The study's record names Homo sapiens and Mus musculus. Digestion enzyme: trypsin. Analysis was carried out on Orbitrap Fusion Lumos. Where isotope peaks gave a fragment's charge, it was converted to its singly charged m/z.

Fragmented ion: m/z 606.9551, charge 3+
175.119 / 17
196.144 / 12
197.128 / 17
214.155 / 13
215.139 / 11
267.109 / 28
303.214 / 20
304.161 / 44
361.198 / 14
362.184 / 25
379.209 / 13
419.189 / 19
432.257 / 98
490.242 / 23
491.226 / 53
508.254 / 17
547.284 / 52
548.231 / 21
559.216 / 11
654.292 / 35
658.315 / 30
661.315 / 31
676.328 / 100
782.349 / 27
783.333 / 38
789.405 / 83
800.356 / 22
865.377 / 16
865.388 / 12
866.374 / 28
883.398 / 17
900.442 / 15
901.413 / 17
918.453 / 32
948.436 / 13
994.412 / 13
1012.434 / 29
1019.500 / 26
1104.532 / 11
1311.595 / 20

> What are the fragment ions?
y2 at 303.214; y3 at 432.257; y4 at 547.284; y5 at 676.328; y6 at 789.405; y7 at 918.453; y8 at 1019.500; b3 at 379.209; b4 at 508.254; b6 at 800.356; b7 at 901.413; y5-18 at 658.315; y7-18 at 900.442; b3-18 at 361.198; b3-17 at 362.184; b4-18 at 490.242; b4-17 at 491.226; b5-17 at 654.292; b6-18 at 782.349; b6-17 at 783.333; b7-18 at 883.398; b8-18 at 1012.434; a2 at 214.155; internal HE at 267.109; internal HEYE at 559.216

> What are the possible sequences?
{"QLHEYETELEDERK": "99%"}

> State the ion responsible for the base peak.
m/z 676.328 is identified as y5, representing the last 5 residues (EDERK), charge 1+.